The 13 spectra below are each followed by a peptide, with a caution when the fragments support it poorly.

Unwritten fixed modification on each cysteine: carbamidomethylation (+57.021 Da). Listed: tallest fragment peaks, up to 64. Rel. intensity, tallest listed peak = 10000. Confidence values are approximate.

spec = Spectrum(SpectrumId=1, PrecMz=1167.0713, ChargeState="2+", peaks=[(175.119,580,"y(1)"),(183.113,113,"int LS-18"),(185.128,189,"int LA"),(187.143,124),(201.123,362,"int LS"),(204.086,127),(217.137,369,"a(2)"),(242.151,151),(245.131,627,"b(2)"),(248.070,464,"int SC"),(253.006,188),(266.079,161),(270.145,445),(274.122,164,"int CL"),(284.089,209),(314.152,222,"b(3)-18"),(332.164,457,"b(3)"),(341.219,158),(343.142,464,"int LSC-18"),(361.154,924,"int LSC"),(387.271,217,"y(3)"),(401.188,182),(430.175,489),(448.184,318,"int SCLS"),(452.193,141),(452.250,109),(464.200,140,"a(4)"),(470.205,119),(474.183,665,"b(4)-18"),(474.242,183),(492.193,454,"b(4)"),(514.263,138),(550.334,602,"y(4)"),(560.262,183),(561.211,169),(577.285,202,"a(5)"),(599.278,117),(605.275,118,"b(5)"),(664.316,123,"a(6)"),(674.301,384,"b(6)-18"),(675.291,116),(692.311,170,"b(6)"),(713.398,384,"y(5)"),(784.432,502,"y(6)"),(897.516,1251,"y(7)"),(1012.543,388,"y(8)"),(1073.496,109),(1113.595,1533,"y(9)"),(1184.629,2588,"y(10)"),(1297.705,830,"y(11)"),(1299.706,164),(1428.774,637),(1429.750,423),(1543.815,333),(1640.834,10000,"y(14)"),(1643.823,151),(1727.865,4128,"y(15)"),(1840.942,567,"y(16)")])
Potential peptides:
1. MLSCLSPDMLATDLAYYLVR picked at isotope +1 [very strong, 99%]
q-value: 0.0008 | Observed mass: 2332.128 Da (M+1 peak)

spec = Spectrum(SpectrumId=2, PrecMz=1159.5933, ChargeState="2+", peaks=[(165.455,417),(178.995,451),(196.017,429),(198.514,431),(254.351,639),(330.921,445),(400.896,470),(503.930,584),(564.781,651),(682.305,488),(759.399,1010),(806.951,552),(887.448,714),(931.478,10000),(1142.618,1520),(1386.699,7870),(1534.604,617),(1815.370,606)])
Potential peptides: unidentified
Observed mass: 2317.172 Da

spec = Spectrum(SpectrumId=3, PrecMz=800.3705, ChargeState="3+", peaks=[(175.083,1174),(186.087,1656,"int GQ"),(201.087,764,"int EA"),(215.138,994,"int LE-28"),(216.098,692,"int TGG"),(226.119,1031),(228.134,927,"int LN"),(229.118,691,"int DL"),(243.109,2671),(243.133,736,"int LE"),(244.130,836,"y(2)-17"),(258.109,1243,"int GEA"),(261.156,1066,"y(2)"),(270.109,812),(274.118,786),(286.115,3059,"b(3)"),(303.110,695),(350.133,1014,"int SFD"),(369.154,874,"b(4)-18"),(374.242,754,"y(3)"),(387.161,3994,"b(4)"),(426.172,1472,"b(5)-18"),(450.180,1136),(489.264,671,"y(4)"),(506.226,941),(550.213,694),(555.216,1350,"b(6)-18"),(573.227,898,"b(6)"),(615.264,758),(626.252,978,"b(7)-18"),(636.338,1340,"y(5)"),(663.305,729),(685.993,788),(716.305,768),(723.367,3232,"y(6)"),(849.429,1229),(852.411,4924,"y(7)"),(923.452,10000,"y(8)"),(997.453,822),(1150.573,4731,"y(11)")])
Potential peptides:
1. (carb)-GGQTGEALEDFTGGLAESFDLNK [moderate, 80%]
Observed mass: 2398.090 Da

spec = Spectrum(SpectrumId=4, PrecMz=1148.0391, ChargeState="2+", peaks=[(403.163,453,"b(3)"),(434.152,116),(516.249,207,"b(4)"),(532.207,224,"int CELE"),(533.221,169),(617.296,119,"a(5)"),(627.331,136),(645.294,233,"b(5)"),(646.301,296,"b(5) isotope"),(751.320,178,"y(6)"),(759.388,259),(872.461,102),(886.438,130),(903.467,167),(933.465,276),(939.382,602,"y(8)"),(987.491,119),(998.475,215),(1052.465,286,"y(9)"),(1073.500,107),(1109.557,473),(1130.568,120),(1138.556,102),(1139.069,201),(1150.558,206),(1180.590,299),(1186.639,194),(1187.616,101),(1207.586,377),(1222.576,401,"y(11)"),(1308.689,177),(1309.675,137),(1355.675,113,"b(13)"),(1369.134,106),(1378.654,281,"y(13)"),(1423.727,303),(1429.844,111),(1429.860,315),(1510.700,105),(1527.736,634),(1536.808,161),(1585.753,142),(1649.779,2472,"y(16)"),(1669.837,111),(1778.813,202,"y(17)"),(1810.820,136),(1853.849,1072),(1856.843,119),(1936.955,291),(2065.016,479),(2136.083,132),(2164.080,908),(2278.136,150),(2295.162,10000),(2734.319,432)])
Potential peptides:
1. LCELEPSSGVGLIGMGCQQMK picked at isotope +1 [strong, 90%]
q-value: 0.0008 | Observed mass: 2294.064 Da (M+1 peak)

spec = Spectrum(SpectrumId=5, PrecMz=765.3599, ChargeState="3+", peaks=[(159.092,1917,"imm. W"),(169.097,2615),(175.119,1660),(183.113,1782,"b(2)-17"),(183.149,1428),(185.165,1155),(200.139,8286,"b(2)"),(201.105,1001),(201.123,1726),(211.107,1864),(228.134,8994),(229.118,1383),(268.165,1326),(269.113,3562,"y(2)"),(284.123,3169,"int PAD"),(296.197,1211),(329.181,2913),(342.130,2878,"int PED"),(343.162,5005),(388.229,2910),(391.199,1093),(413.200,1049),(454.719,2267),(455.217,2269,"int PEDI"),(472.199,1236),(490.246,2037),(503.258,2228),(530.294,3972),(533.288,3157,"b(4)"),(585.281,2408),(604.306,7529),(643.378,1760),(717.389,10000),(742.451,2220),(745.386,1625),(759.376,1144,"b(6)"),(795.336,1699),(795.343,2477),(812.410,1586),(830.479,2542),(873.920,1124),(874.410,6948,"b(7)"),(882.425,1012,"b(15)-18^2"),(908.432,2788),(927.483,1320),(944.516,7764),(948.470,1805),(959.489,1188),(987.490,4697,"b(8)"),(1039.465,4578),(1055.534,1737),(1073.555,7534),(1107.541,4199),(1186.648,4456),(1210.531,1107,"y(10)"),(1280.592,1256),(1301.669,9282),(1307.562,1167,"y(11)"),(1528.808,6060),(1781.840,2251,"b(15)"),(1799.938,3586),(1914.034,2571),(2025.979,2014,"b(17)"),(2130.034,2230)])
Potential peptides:
1. AKFWPEDIPADLCTHLMYS [strong, 90%]
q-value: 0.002 | Observed mass: 2293.058 Da

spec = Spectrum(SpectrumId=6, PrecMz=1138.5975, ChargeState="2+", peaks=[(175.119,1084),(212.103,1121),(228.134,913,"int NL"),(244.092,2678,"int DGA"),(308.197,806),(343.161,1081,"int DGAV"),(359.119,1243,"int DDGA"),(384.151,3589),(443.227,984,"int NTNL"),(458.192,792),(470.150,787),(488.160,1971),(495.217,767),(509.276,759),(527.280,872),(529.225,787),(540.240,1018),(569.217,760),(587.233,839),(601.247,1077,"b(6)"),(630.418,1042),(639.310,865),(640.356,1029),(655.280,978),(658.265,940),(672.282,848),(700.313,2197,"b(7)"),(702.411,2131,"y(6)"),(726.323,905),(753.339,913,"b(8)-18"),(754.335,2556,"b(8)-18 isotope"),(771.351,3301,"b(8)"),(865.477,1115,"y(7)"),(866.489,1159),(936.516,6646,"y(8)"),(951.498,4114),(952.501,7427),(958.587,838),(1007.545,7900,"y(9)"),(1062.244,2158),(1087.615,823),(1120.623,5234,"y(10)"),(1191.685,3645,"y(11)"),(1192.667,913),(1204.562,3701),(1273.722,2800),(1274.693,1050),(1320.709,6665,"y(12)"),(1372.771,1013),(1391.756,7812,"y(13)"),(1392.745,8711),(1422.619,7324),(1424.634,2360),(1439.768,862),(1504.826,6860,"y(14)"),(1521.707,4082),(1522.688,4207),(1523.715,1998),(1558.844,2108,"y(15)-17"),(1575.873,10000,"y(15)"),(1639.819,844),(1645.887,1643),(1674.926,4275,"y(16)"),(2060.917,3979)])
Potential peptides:
1. IEDDGAVAIAEALAAYNTNLIK picked at isotope +1 [very strong, 99%]
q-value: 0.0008 | Observed mass: 2275.180 Da (M+1 peak)

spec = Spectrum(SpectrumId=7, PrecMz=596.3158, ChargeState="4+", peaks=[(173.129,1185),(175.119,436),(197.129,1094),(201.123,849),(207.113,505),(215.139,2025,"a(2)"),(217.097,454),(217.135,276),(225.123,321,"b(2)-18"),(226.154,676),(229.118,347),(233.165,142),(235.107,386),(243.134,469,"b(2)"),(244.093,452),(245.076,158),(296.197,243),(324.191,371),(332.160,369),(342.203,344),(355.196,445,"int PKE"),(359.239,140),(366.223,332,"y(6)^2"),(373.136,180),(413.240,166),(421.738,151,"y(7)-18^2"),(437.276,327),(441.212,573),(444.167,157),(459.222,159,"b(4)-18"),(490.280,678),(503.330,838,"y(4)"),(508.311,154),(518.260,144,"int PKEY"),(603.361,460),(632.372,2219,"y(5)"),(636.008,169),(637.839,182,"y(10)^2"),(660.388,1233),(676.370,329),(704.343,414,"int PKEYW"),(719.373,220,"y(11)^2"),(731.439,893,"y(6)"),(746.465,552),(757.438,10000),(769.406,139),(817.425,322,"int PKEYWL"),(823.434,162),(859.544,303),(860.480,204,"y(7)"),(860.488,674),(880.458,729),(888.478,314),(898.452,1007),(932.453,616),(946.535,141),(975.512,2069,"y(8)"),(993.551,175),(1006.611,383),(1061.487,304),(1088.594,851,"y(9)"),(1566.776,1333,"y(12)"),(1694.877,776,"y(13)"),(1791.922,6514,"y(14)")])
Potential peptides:
1. ELFSIPKEYWLDEVESLRK picked at isotope +1 [very strong, 99%]
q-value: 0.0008 | Observed mass: 2381.234 Da (M+1 peak)

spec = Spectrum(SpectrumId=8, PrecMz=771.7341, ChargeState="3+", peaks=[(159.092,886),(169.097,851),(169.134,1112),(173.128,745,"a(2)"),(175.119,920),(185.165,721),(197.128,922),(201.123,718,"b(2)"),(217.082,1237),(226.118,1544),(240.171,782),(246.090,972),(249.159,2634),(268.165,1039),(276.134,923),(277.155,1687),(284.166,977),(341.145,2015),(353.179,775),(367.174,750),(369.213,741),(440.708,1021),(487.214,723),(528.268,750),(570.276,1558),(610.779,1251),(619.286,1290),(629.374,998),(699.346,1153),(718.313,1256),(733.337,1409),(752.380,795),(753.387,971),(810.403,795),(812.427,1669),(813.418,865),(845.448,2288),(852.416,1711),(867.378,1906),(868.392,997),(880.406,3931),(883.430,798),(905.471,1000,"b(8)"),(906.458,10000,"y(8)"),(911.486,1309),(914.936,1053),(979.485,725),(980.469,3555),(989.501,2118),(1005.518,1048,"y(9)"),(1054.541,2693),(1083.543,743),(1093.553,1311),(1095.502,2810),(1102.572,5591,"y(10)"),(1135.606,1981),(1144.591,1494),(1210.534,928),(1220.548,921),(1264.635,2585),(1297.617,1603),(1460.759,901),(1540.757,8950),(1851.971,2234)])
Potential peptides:
1. VTQAQLYTGTFPVSETNSIQK picked at isotope +1 [strong, 85%]
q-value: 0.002 | Observed mass: 2312.180 Da (M+1 peak)

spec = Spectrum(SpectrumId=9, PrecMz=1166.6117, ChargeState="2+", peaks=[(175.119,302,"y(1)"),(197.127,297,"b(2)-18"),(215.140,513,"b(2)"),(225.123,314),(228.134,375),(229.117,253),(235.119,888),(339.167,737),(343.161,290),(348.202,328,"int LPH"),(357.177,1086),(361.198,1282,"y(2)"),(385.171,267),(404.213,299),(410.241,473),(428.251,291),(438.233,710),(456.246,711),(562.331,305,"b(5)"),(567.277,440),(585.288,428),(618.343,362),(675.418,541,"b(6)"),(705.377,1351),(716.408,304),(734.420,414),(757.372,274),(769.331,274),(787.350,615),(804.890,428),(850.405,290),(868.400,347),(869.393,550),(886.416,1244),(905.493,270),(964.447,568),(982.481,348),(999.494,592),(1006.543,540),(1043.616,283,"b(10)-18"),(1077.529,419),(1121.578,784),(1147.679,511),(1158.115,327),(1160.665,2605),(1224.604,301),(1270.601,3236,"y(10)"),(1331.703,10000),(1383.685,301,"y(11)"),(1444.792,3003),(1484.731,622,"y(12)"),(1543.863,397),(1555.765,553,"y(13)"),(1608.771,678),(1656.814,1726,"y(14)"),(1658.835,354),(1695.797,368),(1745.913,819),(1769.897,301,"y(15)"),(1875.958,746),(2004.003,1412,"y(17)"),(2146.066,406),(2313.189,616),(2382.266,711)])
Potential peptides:
1. TILPHITATIPQMLNNPDWR picked at isotope +1 [strong, 90%]
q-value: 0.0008 | Observed mass: 2331.209 Da (M+1 peak)

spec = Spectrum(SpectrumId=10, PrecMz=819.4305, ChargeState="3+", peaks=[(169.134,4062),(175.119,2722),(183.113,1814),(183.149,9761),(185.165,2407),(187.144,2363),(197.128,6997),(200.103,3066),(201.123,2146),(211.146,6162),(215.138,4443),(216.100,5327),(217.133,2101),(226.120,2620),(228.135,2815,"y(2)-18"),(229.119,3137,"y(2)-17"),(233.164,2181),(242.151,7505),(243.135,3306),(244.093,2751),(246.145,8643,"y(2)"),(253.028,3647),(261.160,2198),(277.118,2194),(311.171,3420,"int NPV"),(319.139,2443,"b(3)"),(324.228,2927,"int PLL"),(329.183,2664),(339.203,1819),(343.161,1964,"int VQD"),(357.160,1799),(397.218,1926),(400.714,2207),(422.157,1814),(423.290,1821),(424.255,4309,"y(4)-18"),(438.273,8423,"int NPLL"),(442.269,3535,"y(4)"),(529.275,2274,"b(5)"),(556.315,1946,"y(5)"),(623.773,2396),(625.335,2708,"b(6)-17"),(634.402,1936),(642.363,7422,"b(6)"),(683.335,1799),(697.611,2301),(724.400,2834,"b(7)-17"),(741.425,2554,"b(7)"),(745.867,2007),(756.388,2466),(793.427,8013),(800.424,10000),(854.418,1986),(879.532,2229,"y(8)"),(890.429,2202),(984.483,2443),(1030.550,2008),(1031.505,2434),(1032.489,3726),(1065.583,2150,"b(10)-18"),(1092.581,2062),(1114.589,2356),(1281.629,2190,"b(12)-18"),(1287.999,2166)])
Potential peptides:
1. FGNPLLVQDVESYDPILNPVLN [strong, 90%]
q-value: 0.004 | Observed mass: 2455.270 Da

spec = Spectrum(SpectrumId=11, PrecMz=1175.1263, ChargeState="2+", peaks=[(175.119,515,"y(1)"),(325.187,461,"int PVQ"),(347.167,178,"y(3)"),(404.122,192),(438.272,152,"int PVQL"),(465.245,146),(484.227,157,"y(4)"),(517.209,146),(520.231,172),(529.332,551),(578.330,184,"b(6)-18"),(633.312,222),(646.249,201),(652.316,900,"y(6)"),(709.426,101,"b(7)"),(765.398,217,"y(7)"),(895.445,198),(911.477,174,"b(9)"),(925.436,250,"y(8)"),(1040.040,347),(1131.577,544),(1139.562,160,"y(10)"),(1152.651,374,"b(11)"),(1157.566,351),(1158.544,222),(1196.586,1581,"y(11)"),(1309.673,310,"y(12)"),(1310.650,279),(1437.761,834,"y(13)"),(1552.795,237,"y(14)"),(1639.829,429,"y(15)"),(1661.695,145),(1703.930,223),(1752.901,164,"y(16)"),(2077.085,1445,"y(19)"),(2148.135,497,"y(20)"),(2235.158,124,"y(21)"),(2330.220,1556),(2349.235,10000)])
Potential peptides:
1. LSAPVQLSDKIGTICLPAHGDR picked at isotope +1 [very strong, 99%]
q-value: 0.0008 | Observed mass: 2348.238 Da (M+1 peak)

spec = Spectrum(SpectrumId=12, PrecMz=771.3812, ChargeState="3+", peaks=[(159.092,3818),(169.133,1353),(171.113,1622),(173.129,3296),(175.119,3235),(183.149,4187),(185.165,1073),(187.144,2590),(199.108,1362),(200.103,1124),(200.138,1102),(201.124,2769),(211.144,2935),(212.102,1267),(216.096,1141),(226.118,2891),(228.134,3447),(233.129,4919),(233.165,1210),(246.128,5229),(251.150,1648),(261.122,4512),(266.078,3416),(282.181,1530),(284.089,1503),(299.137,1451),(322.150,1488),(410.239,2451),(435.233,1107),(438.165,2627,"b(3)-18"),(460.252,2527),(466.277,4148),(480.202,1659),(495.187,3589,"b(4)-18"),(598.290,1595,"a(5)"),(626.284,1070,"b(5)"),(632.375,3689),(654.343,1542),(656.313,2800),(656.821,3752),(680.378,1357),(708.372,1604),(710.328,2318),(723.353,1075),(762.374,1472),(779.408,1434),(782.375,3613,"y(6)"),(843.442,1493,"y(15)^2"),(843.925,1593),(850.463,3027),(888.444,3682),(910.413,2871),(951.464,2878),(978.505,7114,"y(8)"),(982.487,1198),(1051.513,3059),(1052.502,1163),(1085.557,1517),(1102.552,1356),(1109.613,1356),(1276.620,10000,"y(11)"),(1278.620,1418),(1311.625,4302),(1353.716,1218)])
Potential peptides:
1. EYYGIPIAQPSNPVEVMFEK picked at isotope +1 [weak, 60%]
Observed mass: 2311.122 Da (M+1 peak)

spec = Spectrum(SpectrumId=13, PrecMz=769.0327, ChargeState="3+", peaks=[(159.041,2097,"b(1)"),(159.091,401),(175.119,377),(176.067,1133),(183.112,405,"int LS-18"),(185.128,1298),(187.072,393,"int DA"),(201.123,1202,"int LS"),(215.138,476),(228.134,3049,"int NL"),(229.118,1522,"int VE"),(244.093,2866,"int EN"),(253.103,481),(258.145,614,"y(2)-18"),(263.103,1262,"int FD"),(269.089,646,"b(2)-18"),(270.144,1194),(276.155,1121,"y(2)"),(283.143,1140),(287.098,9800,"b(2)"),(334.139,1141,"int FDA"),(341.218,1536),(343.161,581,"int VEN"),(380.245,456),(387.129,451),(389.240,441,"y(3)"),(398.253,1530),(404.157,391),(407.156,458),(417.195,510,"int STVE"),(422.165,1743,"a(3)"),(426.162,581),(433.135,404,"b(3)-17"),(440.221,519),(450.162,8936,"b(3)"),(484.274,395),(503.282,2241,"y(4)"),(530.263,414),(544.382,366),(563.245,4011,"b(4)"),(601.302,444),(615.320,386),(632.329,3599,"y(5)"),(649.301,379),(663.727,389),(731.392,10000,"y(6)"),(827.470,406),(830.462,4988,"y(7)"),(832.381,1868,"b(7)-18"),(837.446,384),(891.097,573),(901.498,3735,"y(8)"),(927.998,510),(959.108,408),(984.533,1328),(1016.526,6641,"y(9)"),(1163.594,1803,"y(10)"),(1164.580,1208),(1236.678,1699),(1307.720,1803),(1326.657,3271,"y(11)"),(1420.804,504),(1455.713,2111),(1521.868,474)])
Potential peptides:
1. (carb)-DQYLSTVEYFDAVVENLEK [strong, 90%]
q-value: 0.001 | Observed mass: 2304.076 Da

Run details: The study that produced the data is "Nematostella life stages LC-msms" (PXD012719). Sample organism: Nematostella vectensis. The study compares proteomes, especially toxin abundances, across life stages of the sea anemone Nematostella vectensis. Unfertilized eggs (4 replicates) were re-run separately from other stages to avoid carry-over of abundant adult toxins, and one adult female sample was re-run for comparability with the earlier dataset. Proteins were digested with trypsin. What were the spectra measured on? Q Exactive. Processing: isotope clusters collapsed and converted to charge 1; other peaks left as measured.